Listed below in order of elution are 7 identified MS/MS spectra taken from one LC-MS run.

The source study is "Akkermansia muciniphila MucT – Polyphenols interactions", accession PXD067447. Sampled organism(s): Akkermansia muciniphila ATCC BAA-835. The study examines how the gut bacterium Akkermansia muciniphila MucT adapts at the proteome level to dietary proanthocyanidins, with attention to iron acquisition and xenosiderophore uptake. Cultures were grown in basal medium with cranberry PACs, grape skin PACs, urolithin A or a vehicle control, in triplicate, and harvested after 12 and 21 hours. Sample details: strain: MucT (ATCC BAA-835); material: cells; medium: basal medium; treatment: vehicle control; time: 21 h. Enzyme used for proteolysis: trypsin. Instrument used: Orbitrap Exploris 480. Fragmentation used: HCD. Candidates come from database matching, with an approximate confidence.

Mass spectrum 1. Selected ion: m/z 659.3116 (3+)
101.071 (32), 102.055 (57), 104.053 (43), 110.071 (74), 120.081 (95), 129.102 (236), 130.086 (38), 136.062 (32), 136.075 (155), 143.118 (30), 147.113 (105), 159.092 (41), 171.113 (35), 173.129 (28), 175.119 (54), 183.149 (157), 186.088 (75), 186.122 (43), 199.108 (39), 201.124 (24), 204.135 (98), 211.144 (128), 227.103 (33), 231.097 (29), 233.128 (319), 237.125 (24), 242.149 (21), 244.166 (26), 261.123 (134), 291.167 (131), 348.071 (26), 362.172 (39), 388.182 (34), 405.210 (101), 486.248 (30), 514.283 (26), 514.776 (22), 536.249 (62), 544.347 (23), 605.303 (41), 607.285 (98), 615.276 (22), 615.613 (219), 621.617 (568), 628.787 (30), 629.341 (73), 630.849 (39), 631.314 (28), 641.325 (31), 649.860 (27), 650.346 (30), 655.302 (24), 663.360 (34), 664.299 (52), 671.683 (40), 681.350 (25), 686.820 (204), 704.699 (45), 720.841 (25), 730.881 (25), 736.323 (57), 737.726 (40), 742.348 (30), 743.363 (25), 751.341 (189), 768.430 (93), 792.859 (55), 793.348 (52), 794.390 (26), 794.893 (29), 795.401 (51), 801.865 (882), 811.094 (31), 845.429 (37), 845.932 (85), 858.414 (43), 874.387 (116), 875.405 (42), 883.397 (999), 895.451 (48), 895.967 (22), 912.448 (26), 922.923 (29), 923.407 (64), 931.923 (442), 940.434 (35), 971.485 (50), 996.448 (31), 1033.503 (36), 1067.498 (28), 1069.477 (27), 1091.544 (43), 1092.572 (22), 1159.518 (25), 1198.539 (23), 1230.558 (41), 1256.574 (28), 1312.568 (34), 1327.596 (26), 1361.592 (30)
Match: LPYTEFREGFEAMNSGK (confidence 99%)
Peak annotations:
- E immonium, 102.055
- M immonium, 104.053
- F immonium, 120.081
- y1-18, 129.102
- y1-17, 130.086
- Y immonium, 136.075
- y1, 147.113
- a2, 183.149
- y2-18, 186.122
- y2, 204.135
- b2, 211.144
- internal TE, 231.097
- internal PY-28, 233.128
- internal PY, 261.123
- y3, 291.167
- internal PYT, 362.172
- y4-17, 388.182
- y4, 405.210
- y5, 536.249
- y6, 607.285
- y16^3, 621.617
- y12^2, 686.820
- b12^2, 720.841
- y7, 736.323
- y13^2, 751.341
- y14-18^2, 792.859
- y14-17^2, 793.348
- y14^2, 801.865
- y15-18^2, 874.387
- y8, 883.397
- y16-18^2, 922.923
- y16^2, 931.923

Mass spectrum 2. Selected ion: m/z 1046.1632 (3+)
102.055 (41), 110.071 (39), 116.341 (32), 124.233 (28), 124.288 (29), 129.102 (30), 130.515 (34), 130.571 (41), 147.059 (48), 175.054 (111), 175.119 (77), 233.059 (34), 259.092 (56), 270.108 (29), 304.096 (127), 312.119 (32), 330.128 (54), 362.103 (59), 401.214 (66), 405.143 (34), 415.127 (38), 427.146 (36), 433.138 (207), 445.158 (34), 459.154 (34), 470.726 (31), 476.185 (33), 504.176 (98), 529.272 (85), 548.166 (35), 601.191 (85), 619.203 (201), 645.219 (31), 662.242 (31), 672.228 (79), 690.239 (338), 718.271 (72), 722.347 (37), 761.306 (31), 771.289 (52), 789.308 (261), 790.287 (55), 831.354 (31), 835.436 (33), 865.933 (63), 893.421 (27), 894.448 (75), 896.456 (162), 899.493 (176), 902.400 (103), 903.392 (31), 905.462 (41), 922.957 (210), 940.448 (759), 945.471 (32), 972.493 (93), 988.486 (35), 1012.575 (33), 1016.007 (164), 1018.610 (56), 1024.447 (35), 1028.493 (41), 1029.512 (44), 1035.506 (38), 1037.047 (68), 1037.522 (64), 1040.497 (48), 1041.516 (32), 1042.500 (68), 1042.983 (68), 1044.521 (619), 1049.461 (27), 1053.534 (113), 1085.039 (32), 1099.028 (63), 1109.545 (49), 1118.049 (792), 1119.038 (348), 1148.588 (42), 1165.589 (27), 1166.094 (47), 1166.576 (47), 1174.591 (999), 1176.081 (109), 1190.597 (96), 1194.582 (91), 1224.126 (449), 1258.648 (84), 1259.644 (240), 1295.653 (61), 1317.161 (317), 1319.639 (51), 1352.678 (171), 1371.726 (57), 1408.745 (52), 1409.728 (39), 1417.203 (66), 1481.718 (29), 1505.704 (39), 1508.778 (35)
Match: ACEEADAVLFGSVGGPKWEHLPANEQPER (confidence 99%)
Peak annotations:
- E immonium, 102.055
- H immonium, 110.071
- a2, 147.059
- b2, 175.054
- y1, 175.119
- internal CE, 233.059
- internal EE, 259.092
- b3, 304.096
- internal EEA-18, 312.119
- internal EEA, 330.128
- internal CEE, 362.103
- y3, 401.214
- a4, 405.143
- b4-18, 415.127
- b4, 433.138
- internal EEAD, 445.158
- y8^2, 470.726
- b5, 504.176
- y4, 529.272
- b6-18, 601.191
- b6, 619.203
- a7, 662.242
- b7-18, 672.228
- b7, 690.239
- b8, 789.308
- y14^2, 865.933
- y15^2, 894.448
- b9, 902.400
- y16^2, 922.957
- y8, 940.448
- y17^2, 972.493
- y18^2, 1016.007
- p-17^3, 1040.497
- y19^2, 1044.521
- b10, 1049.461
- y9, 1053.534
- b21^2, 1099.028
- y20-17^2, 1109.545
- y20^2, 1118.049
- y21-18^2, 1165.589
- y21-18^2 M+1, 1166.094
- y21^2, 1174.591
- y10, 1190.597
- y22^2, 1224.126
- y23^2, 1259.644
- y24^2, 1317.161
- y11, 1319.639
- y25^2, 1352.678
- y26^2, 1417.203
- y27^2, 1481.718
- y12, 1505.704
Probable second peptide in the scan: TSLPDAHIDMIPGAVTAEVR, charge 2, m/z 1047.04; its peaks: b7 722.347, b8 835.436, y9 899.493, y10 1012.575, b11 1194.582, y12 1258.648, y13 1371.726

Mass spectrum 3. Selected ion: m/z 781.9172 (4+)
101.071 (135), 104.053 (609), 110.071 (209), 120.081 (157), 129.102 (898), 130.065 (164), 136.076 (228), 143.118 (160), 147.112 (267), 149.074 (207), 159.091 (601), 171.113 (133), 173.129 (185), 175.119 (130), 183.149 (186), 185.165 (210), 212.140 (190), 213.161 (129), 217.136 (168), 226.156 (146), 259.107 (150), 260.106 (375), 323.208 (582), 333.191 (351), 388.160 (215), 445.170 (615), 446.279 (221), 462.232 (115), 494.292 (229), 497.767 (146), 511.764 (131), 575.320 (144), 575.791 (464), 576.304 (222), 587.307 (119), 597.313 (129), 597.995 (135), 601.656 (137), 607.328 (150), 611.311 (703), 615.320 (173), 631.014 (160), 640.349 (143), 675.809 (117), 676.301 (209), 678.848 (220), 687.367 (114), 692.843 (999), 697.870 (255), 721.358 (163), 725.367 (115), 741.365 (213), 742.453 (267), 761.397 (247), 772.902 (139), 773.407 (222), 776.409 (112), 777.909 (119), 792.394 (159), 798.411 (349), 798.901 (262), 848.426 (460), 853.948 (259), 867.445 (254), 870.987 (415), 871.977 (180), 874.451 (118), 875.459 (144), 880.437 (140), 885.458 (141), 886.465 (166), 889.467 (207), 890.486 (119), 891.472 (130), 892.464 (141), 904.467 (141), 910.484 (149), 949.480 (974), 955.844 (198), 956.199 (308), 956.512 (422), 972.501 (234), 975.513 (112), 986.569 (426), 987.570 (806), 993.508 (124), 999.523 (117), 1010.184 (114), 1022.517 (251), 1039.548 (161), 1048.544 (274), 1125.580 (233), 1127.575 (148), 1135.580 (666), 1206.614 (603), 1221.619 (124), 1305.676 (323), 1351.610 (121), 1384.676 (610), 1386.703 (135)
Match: MQQIVREHQAYPPKIVASVTSWELWK (confidence 99%)
Peak annotations:
- Q immonium, 101.071
- M immonium, 104.053
- H immonium, 110.071
- y1-18, 129.102
- Y immonium, 136.076
- internal VA-28, 143.118
- y1, 147.112
- W immonium, 159.091
- internal VA, 171.113
- internal IV-28, 185.165
- internal IV, 213.161
- internal PK, 226.156
- b2, 260.106
- internal PPK, 323.208
- y2, 333.191
- b3, 388.160
- y3, 446.279
- b11^3, 462.232
- b8^2, 511.764
- y4, 575.320
- b9^2, 575.791
- b15^3, 607.328
- b10^2, 611.311
- b16^3, 640.349
- b11^2, 692.843
- b12^2, 741.365
- y5, 761.397
- y6, 848.426
- b14^2, 853.948
- b7-18, 867.445
- y15^2, 870.987
- y22^3, 875.459
- b7, 885.458
- b15^2, 910.484
- y7, 949.480
- y24^3, 955.844
- b25^3, 993.508
- b8, 1022.517
- y8, 1048.544
- y9, 1135.580
- y10, 1206.614
- b10, 1221.619
- y11, 1305.676
- b11, 1384.676

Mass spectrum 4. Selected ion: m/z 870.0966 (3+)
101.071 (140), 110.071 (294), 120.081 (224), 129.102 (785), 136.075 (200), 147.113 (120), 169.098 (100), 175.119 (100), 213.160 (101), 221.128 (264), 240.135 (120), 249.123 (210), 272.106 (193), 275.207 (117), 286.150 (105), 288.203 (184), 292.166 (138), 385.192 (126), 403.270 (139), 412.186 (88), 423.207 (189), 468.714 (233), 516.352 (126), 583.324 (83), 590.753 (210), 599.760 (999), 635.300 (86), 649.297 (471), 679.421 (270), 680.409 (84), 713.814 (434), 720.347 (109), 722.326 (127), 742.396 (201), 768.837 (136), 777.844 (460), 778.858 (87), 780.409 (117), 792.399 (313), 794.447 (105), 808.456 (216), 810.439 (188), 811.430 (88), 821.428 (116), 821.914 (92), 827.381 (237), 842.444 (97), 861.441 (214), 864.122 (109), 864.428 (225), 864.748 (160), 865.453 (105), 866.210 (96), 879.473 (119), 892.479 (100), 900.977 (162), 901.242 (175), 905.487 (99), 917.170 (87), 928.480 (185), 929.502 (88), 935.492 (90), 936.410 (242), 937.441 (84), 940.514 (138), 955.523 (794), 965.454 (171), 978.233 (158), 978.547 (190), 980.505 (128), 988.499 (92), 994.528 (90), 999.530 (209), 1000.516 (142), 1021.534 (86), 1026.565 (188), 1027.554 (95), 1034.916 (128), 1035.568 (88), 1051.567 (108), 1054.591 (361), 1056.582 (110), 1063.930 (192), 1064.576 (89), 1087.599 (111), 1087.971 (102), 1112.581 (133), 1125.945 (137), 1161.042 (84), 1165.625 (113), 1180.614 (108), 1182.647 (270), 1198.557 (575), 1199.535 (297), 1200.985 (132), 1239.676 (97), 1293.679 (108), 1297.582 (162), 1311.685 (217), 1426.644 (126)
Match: ERHPEATDFDVEQVFEYIQKK (confidence 99%)
Peak annotations:
- Q immonium, 101.071
- H immonium, 110.071
- F immonium, 120.081
- y1-18, 129.102
- Y immonium, 136.075
- y1, 147.113
- y2, 275.207
- b2, 286.150
- y3, 403.270
- b3, 423.207
- b8^2, 468.714
- y4, 516.352
- y9-17^2, 583.324
- b10-18^2, 590.753
- b10^2, 599.760
- b5, 649.297
- y5, 679.421
- b12^2, 713.814
- b6, 720.347
- b13-18^2, 768.837
- b13^2, 777.844
- y6, 808.456
- b14^2, 827.381
- p-17^3, 864.428
- b8, 936.410
- y7, 955.523
- y16^2, 980.505
- y8, 1054.591
- y9-17, 1165.625
- y9, 1182.647
- y10-18, 1293.679
- b11, 1297.582
- y10, 1311.685
- b12, 1426.644

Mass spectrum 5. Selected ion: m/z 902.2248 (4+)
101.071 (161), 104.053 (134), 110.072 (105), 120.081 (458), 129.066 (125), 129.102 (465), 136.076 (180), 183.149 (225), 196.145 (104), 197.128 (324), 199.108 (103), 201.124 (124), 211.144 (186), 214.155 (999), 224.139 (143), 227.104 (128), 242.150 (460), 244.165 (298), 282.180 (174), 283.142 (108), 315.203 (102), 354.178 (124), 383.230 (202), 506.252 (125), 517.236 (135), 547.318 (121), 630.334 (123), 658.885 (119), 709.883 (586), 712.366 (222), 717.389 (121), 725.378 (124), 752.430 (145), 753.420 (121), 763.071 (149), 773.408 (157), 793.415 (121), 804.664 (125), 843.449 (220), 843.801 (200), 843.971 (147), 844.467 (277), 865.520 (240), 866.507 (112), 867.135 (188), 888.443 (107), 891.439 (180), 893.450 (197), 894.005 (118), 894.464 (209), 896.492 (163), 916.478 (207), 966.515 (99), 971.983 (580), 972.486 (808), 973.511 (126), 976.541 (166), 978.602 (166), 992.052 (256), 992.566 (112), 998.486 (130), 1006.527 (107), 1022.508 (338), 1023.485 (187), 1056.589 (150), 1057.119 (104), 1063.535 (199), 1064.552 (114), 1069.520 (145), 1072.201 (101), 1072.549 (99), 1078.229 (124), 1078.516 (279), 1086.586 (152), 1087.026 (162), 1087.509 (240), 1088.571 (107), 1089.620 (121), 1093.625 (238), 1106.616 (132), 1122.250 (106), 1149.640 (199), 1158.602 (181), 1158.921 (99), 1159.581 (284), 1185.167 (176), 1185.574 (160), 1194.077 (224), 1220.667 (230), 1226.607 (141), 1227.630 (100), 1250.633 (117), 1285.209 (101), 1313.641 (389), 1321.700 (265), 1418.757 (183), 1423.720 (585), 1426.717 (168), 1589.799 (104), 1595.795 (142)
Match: QIPLKEGINIIDVETPANAYISYFTEDAGKAPK (confidence 90%)
Peak annotations:
- a1, 101.071
- F immonium, 120.081
- y1-18, 129.102
- Y immonium, 136.076
- a2, 214.155
- b2-18, 224.139
- b2, 242.150
- y2, 244.165
- b5-17^2, 282.180
- internal PAN, 283.142
- y3, 315.203
- internal PANA, 354.178
- b12-18^2, 658.885
- y9, 916.478
- y18^2, 971.983
- y18^2 M+1, 972.486
- b9-17, 976.541
- y19^2, 1022.508
- y10, 1063.535
- y20-17^2, 1078.516
- y20^2, 1087.026
- y31^3, 1122.250
- y22-17^2, 1185.574
- y22^2, 1194.077
- y11, 1226.607
- y12, 1313.641
- y13, 1426.717
- y14, 1589.799

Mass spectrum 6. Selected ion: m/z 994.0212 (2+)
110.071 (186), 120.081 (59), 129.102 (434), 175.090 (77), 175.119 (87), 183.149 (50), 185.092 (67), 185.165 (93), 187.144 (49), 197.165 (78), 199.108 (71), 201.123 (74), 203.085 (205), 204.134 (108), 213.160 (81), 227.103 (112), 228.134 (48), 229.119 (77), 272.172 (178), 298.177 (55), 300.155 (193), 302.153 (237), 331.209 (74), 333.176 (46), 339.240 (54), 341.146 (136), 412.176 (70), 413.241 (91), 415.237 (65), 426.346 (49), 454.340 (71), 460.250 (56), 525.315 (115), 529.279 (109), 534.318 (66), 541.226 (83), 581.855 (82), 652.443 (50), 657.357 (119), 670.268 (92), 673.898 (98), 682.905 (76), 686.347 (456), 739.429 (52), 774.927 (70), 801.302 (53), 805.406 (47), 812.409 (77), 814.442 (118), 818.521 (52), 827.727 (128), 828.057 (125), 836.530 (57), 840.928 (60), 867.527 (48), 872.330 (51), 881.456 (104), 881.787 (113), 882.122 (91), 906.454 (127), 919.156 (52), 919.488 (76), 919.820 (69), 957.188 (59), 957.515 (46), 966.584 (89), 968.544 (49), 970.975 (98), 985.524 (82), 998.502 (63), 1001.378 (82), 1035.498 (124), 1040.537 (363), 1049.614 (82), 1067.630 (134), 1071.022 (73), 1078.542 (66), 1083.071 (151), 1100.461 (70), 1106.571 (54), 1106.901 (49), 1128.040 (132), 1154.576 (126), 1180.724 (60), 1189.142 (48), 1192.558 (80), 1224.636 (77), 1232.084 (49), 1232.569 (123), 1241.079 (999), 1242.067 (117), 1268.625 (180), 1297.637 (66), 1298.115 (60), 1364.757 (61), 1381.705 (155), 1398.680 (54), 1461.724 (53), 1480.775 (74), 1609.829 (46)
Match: DLALLEDLERTAGGSLEGK (confidence 90%)
Peak annotations:
- y1-18, 129.102
- a2, 201.123
- y2, 204.134
- b2, 229.119
- b3, 300.155
- y3, 333.176
- b4, 413.241
- y10-18, 957.515
- y14, 1461.724
Probable second peptide in the scan: MAVLNPLKVTITTLPENAEEMAEVLNNPEKPEEGVR, charge 4, m/z 994.77; its peaks: y1 175.119, b2 203.085, b3 302.153, y3 331.209, b4 415.237, y4 460.250, b5 529.279, y6 686.347, y7 814.442, b9 966.584, y9 1040.537, b10 1067.630, y10 1154.576, y11 1268.625, y12 1381.705, y13 1480.775, y14 1609.829

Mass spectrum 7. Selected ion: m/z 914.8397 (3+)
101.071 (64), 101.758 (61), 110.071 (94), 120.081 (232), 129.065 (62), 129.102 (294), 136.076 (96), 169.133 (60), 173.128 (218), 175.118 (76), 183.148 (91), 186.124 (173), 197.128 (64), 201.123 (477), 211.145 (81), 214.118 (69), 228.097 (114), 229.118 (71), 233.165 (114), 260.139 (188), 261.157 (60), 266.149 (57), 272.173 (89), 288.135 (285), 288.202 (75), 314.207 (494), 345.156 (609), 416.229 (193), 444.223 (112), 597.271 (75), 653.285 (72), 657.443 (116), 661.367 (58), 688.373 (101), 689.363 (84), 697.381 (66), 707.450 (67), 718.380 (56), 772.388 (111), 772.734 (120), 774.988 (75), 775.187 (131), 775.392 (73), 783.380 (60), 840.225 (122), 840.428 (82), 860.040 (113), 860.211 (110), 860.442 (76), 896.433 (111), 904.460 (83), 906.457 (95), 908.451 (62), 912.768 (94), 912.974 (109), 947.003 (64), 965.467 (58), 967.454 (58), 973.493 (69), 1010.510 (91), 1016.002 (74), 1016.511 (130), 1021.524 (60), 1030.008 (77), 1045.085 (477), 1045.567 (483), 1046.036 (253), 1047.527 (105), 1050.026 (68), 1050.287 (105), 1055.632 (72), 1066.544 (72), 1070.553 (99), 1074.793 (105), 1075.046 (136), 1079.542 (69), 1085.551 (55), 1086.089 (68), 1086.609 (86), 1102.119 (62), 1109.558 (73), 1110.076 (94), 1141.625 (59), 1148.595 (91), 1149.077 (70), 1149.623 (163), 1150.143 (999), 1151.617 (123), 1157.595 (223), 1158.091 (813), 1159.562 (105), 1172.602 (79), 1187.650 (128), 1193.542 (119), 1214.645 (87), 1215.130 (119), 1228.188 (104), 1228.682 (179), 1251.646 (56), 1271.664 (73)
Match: TWGVPLPVFFDENGKAVLDAALVRK (confidence 90%)
Peak annotations:
- F immonium, 120.081
- y1-18, 129.102
- a2, 260.139
- b2, 288.135
- b3, 345.156
- a4, 416.229
- b4, 444.223
- y6, 657.443
- y17^2, 947.003
- y19^2, 1045.085
- b20-17^2, 1070.553
- y21-17^2, 1141.625
- y21^2, 1150.143
- y23^2, 1228.188
- y23^2 M+1, 1228.682